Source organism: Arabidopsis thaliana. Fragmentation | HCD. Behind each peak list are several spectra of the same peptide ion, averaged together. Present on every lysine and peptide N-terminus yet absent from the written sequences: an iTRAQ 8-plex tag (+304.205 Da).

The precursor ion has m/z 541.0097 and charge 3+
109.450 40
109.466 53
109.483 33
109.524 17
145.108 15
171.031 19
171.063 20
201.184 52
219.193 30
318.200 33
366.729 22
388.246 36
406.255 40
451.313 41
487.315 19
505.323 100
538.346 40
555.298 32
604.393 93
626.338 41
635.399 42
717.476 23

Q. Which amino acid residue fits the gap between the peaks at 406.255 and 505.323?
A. The match is valine (V): gap 99.068, residue mass 99.068.

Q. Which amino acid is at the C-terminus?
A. Lysine [K].

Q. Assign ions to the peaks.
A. 318.200 is y3++, 366.729 is y4++, 406.255 is b1+, 451.313 is y1+, 487.315 is b2-H2O+, 505.323 is b2+, 538.346 is y2+, 604.393 is b3+, 635.399 is y3+, 717.476 is b4+

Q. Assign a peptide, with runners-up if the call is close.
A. TVVLATPPSK
Estimated confidence: high

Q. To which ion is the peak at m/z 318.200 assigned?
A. m/z 318.200, ion y3++, the last 3 residues (PSK), charge 2+.